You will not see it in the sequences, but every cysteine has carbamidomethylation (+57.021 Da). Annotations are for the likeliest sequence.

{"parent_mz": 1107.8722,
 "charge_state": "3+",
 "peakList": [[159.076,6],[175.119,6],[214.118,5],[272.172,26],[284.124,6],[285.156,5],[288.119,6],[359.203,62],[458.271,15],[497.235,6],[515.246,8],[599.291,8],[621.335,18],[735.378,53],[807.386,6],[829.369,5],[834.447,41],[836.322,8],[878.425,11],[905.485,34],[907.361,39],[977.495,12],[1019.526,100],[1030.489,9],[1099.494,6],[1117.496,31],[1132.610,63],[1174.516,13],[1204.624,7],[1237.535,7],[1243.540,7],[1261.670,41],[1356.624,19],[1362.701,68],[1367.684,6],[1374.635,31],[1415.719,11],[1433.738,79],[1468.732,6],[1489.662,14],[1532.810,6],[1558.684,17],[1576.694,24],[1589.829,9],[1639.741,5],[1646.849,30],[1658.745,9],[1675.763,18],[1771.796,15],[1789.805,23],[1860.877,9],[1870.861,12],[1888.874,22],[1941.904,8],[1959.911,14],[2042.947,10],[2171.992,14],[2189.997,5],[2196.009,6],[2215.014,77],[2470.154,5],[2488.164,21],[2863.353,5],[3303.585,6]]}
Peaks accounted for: 159.076 b2; 175.119 y1; 214.118 internal VN; 272.172 y2; 285.156 internal NAV; 288.119 b3; 359.203 y3; 458.271 y4; 621.335 y5; 735.378 y6; 834.447 y7; 836.322 b7; 905.485 y8; 907.361 b8; 1019.526 y9; 1099.494 b10-H2O; 1117.496 b10; 1132.610 y10; 1174.516 b11; 1243.540 b12-H2O; 1356.624 b13-H2O; 1362.701 y12; 1374.635 b13; 1415.719 y13-H2O; 1433.738 y13; 1489.662 b14; 1532.810 y14; 1558.684 b15-H2O; 1576.694 b15; 1589.829 y15; 1646.849 y16; 1658.745 b16-NH3; 1675.763 b16; 1771.796 b18-H2O; 1789.805 b18; 1860.877 a19; 1870.861 b19-H2O; 1888.874 b19; 1941.904 b20-H2O; 1959.911 b20; 2042.947 b21-H2O; 2171.992 b22-H2O; 2189.997 b22; 2470.154 b25-H2O; 2488.164 b25
Rank 1: SAEYM[Oxidation]THAPLGSLN[Deamidated]SVGGVATEINAVNYVSPR [98%]
Formula: C143H225N39O50S
Monoisotopic mass: 3320.5983 Da
Precursor mass error: -1.1 ppm
Intensity explained: 81%
Bond coverage: 24 of 31
Neutral mass: 3320.595 Da

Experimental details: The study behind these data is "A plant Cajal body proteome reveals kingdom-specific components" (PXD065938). Sample: Nicotiana benthamiana. Formaldehyde-fixed leaves; FANS then FAPS of CoilinA-GFP particles, ultracentrifugation; or TurboID biotin labelling with streptavidin enrichment. SDS-PAGE in-gel digestion, C18 StageTips; nanoLC-MS/MS on Exploris 480 (top20 HCD) or Q Exactive HF (top7). Sample details: material: leaf nuclear fractions and isolated Cajal bodies; extract: fluorescence-activated sorted nuclei and particles, crosslink reversed; method: label-free, Orbitrap Exploris 480, top20 HCD; pooled peak list. The proteins had been digested by trypsin. These are deconvoluted peaks, so an ion of higher charge, the precursor included, can appear at its 1+ m/z.